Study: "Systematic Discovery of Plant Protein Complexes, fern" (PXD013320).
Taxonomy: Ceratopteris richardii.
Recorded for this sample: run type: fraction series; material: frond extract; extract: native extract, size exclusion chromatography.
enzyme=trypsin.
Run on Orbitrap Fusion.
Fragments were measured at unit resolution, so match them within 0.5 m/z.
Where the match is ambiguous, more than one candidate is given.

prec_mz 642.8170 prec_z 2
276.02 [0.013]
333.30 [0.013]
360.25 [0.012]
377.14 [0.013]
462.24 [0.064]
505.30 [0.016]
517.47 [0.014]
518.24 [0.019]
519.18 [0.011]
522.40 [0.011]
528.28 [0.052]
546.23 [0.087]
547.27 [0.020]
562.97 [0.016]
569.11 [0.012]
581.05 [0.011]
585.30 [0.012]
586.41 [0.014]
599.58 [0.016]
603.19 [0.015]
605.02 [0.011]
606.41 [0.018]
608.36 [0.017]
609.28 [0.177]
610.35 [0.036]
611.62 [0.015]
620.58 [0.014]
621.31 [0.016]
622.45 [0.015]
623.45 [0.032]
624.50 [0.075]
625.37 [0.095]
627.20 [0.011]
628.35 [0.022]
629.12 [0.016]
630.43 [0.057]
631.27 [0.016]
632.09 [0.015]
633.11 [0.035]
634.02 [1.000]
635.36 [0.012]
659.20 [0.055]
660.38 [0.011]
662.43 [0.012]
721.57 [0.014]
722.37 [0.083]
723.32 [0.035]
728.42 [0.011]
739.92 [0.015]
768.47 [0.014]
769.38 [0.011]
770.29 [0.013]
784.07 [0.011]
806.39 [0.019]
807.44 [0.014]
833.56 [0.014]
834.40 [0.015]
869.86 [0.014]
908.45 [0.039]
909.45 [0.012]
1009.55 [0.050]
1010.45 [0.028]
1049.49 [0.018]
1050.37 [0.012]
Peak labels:
ion	m/z
y4+	462.24
y5+	609.28
y6+	722.37
y7+	908.45
y8+	1009.55
b4-NH3+	546.23
b5-NH3+	659.20
precursor-H2O++	634.02
b4-NH3+ iso1	547.27
y5+ iso1	610.35
b5-NH3+ iso1	660.38
y6+ iso1	723.32
y7+ iso1	909.45
y8+ iso1	1010.45
Putative IDs:
  QFTWLFEDAK (99%)
PTMs: none | Elemental formula: C62H85N13O17 | Calculated monoisotopic mass: 1283.6186 Da | Mass error: +0.6 ppm | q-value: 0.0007 | Residues the ladder does not order: Q1-F2, E7-K10